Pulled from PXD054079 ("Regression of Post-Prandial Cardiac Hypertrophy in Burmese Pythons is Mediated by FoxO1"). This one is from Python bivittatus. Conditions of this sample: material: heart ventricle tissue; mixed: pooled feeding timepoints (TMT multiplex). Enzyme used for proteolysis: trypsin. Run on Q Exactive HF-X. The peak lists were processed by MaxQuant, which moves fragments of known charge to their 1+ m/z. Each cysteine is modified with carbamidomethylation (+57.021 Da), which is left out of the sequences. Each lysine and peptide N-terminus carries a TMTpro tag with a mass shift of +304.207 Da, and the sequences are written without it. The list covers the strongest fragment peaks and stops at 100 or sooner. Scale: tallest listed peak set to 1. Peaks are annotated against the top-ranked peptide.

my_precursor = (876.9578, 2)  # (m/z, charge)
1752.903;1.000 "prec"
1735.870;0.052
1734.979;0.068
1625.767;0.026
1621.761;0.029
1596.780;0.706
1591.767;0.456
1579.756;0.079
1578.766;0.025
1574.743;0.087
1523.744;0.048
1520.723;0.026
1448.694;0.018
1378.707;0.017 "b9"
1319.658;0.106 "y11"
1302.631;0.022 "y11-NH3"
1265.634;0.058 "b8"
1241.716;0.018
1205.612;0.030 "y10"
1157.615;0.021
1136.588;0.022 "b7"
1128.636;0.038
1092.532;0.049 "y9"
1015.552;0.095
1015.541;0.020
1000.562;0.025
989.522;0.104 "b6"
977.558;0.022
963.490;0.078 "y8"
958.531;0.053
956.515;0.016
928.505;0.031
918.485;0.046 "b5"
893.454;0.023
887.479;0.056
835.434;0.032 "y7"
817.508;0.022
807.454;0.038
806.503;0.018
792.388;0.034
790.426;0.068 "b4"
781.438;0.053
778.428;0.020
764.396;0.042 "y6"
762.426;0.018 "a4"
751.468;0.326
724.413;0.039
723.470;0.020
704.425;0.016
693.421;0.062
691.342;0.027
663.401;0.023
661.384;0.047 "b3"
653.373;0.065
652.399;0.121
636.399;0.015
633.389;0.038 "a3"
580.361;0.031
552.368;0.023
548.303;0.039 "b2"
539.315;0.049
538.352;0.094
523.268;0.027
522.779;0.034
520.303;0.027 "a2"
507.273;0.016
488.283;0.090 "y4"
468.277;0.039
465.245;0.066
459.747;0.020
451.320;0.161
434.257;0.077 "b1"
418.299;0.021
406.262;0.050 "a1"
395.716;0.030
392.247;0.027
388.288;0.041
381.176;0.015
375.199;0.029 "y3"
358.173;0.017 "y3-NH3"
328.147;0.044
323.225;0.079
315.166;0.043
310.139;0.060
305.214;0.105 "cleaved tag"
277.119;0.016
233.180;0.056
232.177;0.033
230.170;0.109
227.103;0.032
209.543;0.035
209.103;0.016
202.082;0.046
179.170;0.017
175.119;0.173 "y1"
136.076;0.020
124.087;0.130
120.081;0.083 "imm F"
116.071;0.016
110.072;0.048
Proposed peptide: ENLEQAFEIAER - confident
Modifications: only the fixed ones; Molecular formula: C70[13C]7H122N18[15N]2O26; Monoisotopic mass: 1751.9015 Da; Mass error: -0.2 ppm; Backbone bonds with an ion: 10 of 11; Protein: Microtubule-actin cross-linking factor 1 isoform X1 (MACF1, A0A9F2QZF6); Measured neutral mass: 1751.901 Da; Residues the ladder does not order: A10-E11